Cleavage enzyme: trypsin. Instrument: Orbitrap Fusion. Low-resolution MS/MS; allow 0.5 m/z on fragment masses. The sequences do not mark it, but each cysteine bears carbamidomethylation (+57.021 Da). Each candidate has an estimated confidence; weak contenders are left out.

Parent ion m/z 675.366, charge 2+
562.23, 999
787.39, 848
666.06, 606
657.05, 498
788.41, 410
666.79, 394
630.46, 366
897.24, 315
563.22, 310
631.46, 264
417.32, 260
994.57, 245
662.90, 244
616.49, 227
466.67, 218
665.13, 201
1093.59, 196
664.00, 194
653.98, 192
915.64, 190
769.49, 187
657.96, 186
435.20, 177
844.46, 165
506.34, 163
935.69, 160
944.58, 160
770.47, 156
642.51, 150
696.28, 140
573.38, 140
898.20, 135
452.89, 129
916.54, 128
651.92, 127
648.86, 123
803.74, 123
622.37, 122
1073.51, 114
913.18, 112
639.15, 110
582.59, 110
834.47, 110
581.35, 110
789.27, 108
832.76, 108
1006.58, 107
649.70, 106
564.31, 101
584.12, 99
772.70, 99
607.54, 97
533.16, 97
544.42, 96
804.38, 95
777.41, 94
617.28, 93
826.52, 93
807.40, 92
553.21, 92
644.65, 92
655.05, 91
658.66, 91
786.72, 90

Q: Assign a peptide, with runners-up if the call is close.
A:
#1 IMVATGTGIAPYR: probable

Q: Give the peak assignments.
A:
- y3, 435.20
- y4, 506.34
- y7, 777.41
- y8, 834.47
- y9, 935.69
- y10, 1006.58
- b6, 573.38
- b9, 844.46
- b10, 915.64
- b9-H2O, 826.52
- b11-H2O, 994.57
- prec-H2O++, 666.06
- b10 13C, 916.54

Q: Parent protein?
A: Ferredoxin--NADP reductase, chloroplastic (KP509_14G009300, A0A8T2T7T7), residues 233 to 245 (other genes whose proteins hold it: 2).

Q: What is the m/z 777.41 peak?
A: The ion observed at m/z 777.41 is y7. It represents the last 7 residues (TGIAPYR), charge 1+.